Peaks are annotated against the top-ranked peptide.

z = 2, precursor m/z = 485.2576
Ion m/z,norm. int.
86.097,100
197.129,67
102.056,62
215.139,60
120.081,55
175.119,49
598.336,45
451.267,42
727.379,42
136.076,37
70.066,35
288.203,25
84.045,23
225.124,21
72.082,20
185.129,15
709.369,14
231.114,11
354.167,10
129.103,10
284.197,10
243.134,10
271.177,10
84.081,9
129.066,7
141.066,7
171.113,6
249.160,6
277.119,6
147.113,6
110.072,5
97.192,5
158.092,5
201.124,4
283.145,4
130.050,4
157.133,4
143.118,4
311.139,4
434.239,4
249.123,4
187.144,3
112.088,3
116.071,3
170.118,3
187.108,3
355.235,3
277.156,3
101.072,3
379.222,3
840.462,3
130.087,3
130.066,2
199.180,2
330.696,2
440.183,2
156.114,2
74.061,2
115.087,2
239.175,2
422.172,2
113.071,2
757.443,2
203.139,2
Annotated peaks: no assignments
Candidate peptides: no peptide assigned
Neutral mass: 968.501 Da

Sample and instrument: Digestion protease: trypsin. Mass spectrometer used: Q Exactive HF.